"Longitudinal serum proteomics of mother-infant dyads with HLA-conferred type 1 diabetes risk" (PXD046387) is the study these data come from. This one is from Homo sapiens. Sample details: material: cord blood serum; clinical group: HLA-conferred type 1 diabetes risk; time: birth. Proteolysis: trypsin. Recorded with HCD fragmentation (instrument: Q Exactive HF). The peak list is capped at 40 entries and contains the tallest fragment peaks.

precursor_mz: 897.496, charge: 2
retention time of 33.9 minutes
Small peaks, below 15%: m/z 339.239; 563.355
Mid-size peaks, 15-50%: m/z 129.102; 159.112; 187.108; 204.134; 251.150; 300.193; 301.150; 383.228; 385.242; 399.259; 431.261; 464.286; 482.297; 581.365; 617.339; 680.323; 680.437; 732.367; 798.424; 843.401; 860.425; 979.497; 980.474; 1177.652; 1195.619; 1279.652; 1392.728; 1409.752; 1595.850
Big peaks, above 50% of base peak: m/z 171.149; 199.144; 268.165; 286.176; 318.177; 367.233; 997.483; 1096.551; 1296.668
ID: VVSVLTVVHQDWLNGK
Match confidence: high, 99%
Monoisotopic mass: 1792.9836 Da
Backbone bonds with an ion: 13 of 15
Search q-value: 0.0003
Measured neutral mass: 1792.977 Da
Order not shown by the fragments: G15-K16
Labelled peaks: 129.102 -> y1-H2O; 171.149 -> a2; 187.108 -> y2-NH3; 199.144 -> b2; 204.134 -> y2; 268.165 -> b3-H2O; 286.176 -> b3; 300.193 -> int. SVL; 301.150 -> y3-NH3; 318.177 -> y3; 367.233 -> b4-H2O; 385.242 -> b4; 399.259 -> int. VSVL; 431.261 -> y4; 581.365 -> b6-H2O; 617.339 -> y5; 680.437 -> b7-H2O; 732.367 -> y6; 798.424 -> y14^2+; 843.401 -> y7-NH3; 860.425 -> y7; 997.483 -> y8; 1096.551 -> y9; 1177.652 -> b11; 1195.619 -> y10; 1279.652 -> y11-NH3; 1296.668 -> y11; 1392.728 -> y12-NH3; 1409.752 -> y12; 1595.850 -> y14